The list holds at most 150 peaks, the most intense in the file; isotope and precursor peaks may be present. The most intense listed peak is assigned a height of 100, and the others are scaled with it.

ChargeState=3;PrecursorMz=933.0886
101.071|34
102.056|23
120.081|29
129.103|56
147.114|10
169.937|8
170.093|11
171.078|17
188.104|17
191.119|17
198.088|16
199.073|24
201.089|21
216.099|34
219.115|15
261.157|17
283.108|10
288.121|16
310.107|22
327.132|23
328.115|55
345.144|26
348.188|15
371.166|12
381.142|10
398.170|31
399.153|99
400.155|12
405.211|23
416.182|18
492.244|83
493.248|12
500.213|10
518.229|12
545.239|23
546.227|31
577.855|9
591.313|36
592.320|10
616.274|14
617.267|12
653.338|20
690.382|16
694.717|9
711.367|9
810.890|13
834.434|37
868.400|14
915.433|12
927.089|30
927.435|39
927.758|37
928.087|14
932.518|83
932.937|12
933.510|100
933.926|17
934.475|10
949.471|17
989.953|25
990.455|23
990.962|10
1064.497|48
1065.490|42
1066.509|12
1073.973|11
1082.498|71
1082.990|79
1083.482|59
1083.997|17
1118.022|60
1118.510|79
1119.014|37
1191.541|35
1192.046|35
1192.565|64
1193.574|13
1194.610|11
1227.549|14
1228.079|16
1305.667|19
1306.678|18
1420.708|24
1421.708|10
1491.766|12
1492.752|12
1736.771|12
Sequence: QSEAFAGQNEDEADLKDDGSVVSGSNK 99%
Molecular formula: C113H177N33O50 | Monoisotopic mass: 2796.2322 Da | Mass error: +4.2 ppm | Bonds covered: 21 of 26 | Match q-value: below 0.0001 | Protein's organism: Saccharomyces cerevisiae | Measured neutral mass: 2796.244 Da
Fragment assignments: 101.07 (a(1)); 102.06 (imm. E); 120.08 (imm. F); 129.10 (y(1)-H2O); 147.11 (y(1)); 188.10 (a(2)); 191.12 (internal AF-CO); 198.09 (b(2)-H2O); 199.07 (b(2)-NH3); 201.09 (internal EA); 216.10 (b(2)); 219.12 (internal AF); 261.16 (y(2)); 288.12 (internal SEA); 327.13 (b(3)-H2O); 328.12 (b(3)-NH3); 345.14 (b(3)); 348.19 (y(3)); 398.17 (b(4)-H2O); 399.15 (b(4)-NH3); 400.16 (b(4)-NH3 isotope); 405.21 (y(4)); 416.18 (b(4)); 492.24 (y(5)); 493.25 (y(5) isotope); 545.24 (b(5)-H2O); 546.23 (b(5)-NH3); 591.31 (y(6)); 592.32 (y(6) isotope); 616.27 (b(6)-H2O); 617.27 (b(6)-NH3); 653.34 (y(13)++); 690.38 (y(7)); 810.89 (y(16)++); 834.43 (y(9)); 868.40 (y(17)++); 927.09 (prec-H2O+++); 949.47 (y(10)); 989.95 (y(19)++); 990.46 (y(19)++ isotope); 990.96 (y(19)++ 2nd isotope); 1064.50 (y(11)); 1073.97 (y(21)-NH3++); 1082.50 (y(21)++); 1118.02 (y(22)++); 1191.54 (y(23)++); 1192.05 (y(23)++ isotope); 1192.57 (y(12)); 1193.57 (y(12) isotope); 1305.67 (y(13)); 1306.68 (y(13) isotope); 1420.71 (y(14)); 1421.71 (y(14) isotope)

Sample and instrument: The sample under study is from Saccharomyces cerevisiae. Sample details: material: mitochondria; genotype: fmp40 deletion; method: Orbitrap Exploris 480, DDA positive mode. The protein sample was treated with trypsin for digestion. Note that fragmentation was by HCD.